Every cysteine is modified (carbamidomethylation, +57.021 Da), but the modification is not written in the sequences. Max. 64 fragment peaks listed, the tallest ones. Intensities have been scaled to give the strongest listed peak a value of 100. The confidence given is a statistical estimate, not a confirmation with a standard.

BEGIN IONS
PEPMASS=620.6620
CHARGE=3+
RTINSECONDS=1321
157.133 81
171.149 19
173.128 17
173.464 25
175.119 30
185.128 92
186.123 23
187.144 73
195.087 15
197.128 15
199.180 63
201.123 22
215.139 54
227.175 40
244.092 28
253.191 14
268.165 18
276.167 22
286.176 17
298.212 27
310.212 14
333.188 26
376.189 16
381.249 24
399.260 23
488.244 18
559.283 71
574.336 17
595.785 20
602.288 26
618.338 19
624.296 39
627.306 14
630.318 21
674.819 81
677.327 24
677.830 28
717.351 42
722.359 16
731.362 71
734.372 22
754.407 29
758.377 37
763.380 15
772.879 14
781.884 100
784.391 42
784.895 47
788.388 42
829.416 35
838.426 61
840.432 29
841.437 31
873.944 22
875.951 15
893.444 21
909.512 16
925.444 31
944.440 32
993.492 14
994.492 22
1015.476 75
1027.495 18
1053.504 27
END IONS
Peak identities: 175.119 = y1, 333.188 = y3, 559.283 = y5, 630.318 = y6, 717.351 = y7, 788.388 = y8, 925.444 = y9, 1053.504 = y11, 595.785 = y12^2+, 624.296 = y13^2+, 674.819 = y14^2+, 731.362 = y15^2+, 781.884 = y16^2+, 838.426 = y17^2+, 873.944 = y18^2+, 185.128 = b2, 298.212 = b3, 399.260 = b4, 722.359 = y15-H2O^2+, 772.879 = y16-H2O^2+, 829.416 = y17-H2O^2+, 381.249 = b4-H2O, 157.133 = a2, 187.144 = internal-LT-CO, 195.087 = internal-GH, 197.128 = internal-LT-H2O, 215.139 = internal-LT, 268.165 = internal-ALT-H2O, 286.176 = internal-ALT
Matches:
1) LALTLTGHGAHASAPETGR - 0.99
Monoisotopic mass: 1858.9650 Da
Matched intensity: 56%
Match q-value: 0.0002
Observed mass: 1858.964 Da

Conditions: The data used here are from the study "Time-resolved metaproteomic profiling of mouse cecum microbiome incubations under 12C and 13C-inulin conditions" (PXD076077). enzyme=trypsin. Measured on Orbitrap Fusion (HCD).